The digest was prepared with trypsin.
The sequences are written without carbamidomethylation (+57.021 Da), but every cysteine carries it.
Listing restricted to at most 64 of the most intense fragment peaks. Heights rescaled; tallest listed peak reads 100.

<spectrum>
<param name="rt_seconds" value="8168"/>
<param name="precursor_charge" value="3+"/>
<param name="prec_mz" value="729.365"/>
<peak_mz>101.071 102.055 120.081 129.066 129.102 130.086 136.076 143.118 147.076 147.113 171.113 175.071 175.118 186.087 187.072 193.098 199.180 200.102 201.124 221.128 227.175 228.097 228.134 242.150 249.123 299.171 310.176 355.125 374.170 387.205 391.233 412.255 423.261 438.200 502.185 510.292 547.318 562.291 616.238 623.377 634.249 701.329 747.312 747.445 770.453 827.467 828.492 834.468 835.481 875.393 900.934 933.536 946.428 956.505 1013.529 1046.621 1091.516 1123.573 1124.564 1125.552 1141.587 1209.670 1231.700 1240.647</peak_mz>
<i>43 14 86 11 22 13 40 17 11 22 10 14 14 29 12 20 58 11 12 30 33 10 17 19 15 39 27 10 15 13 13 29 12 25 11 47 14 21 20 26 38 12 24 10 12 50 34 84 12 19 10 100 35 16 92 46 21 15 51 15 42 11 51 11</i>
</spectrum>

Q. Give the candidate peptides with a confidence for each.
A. SSADCLIQAVQGEGFLSLYK (near certain)

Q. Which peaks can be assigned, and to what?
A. 101.07: Imm-Q | 102.06: Imm-E | 120.08: Imm-F | 129.10: y1-H2O | 130.09: y1-NH3 | 136.08: Imm-Y | 143.12: int. AV-CO | 147.08: a2 | 147.11: y1 | 171.11: int. AV | 175.07: b2 | 186.09: int. QG | 187.07: int. AD | 199.18: int. LI-CO | 200.10: int. QA | 201.12: int. LS | 227.18: int. LI | 228.10: b3-H2O | 228.13: int. VQ | 242.15: int. IQ | 299.17: int. QAV | 310.18: y2 | 387.21: int. CLI | 412.26: int. IQAV | 423.26: y3 | 510.29: y4 | 562.29: y10-H2O++ | 616.24: b6-H2O | 623.38: y5 | 634.25: b6 | 827.47: y7 | 875.39: b8 | 946.43: b9 | 956.51: y8 | 1013.53: y9 | 1123.57: y10-H2O | 1124.56: y10-NH3 | 1141.59: y10 | 1240.65: y11